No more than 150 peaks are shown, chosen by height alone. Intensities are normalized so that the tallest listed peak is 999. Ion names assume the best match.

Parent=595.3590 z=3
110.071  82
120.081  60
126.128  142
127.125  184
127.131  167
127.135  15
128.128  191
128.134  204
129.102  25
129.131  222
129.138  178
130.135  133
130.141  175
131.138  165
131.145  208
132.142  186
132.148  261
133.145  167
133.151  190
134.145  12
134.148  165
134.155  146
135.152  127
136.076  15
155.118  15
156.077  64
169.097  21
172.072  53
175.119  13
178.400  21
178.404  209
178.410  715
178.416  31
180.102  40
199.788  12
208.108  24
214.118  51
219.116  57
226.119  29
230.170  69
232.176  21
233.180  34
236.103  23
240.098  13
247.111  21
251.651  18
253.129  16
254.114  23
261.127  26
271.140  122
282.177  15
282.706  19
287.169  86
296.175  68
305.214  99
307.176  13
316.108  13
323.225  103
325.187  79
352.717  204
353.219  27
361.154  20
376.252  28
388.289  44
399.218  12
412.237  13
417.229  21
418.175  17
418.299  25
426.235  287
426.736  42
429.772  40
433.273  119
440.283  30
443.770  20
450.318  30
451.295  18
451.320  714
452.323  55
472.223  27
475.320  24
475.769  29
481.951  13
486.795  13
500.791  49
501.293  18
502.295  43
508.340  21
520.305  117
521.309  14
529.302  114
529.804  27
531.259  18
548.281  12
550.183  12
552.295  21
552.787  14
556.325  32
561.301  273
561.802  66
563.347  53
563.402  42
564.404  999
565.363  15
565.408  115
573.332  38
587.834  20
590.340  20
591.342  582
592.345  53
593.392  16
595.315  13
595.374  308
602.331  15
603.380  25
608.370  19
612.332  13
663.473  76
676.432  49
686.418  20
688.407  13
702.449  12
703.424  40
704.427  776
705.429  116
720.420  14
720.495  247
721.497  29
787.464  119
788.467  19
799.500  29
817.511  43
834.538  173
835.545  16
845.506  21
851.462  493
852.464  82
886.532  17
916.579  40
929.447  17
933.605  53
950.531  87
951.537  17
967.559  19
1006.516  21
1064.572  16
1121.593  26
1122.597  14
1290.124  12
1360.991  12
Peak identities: y_1 +K[TMTpro] at 451.320 | y_2 +L at 564.404 | y_2++ at 282.706 | y_3 +V at 663.473 | y_4 +G at 720.495 | y_5 +N at 834.538 | y_6 +V at 933.605 | b_1 +[TMTpro]-Q at 433.273 | b_2 +S at 520.305 | b_3 +A at 591.342 | b_4 +L at 704.427 | b_5 +M[Oxidation] at 851.462 | b_6 +V at 950.531 | b_7 +N at 1064.572 | b_8 +G at 1121.593 | y_5-NH3 at 817.511 | y_6-NH3 at 916.579 | b_2-H2O at 502.295 | b_3-H2O at 573.332 | b_4-H2O at 686.418 | b_5-CH4SO at 787.464 | b_6-CH4SO at 886.532 | a_3 at 563.347 | a_4 at 676.432 | int. NG at 172.072 | int. VN at 214.118 | int. M[Oxidation]V-CO at 219.116 | int. M[Oxidation]V at 247.111 | int. LM[Oxidation] at 261.127 | int. VNG at 271.140 | int. M[Oxidation]VN at 361.154 | int. M[Oxidation]VNG at 418.175 | intact tag at 305.214 | tag reporter at 126.128 | tag reporter at 127.125 | tag reporter at 127.131 | tag reporter at 127.135 | tag reporter at 128.128 | tag reporter at 128.134 | tag reporter at 129.131 | tag reporter at 129.138 | tag reporter at 130.135 | tag reporter at 130.141 | tag reporter at 131.138 | tag reporter at 131.145 | tag reporter at 132.142 | tag reporter at 132.148 | tag reporter at 133.145 | tag reporter at 133.151 | tag reporter at 134.145 | tag reporter at 134.148 | tag reporter at 134.155 | tag reporter at 135.152 | y_1 isotope at 452.323 | b_2 isotope at 521.309 | y_2 isotope at 565.408 | b_3 isotope at 592.345 | b_4 isotope at 705.429 | y_4 isotope at 721.497 | b_5-CH4SO isotope at 788.467 | y_5 isotope at 835.545 | b_5 isotope at 852.464 | b_6 isotope at 951.537 | b_8 isotope at 1122.597
Putative peptide: [TMTpro]-QSALM[Oxidation]VNGVLK[TMTpro] 99%
Calculated mass: 1783.0523 Da
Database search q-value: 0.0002
Residues the ladder does not order: none

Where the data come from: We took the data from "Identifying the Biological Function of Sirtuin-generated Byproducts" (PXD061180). The origin of the sample is Homo sapiens. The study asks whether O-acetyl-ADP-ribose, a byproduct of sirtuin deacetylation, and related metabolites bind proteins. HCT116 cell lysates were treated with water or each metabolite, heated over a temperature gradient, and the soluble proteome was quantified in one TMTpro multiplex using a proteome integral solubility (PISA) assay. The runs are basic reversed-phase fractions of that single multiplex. The protease used was trypsin. The measurements used Orbitrap Fusion Lumos as the mass spectrometer and HCD for fragmentation.